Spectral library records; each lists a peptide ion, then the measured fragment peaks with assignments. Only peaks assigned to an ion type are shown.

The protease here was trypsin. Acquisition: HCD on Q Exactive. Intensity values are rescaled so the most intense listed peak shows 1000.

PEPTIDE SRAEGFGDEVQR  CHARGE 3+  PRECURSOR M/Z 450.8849
102.055: 103 imm. E, 120.081: 1000 imm. F, 175.119: 310 y1, 286.152: 88 y2-NH3, 303.177: 234 y2
402.246: 230 y3, 501.241: 310 b5, 531.287: 225 y4, 646.311: 114 y5, 648.309: 148 b6
703.333: 218 y6, 705.328: 86 b7, 820.355: 100 b8
Chance of being right: 99%

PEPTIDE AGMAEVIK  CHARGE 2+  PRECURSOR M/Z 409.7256
72.081: 473 imm. V, 84.045: 201 imm. E-H2O, 86.097: 1000 imm. L/I, 101.071: 188 a2, 102.055: 208 imm. E
104.053: 541 imm. M, 129.066: 192 b2, 129.102: 142 y1-H2O, 147.112: 213 y1, 260.196: 110 y2
559.344: 218 y5, 747.407: 102 y7
Chance of being right: 98%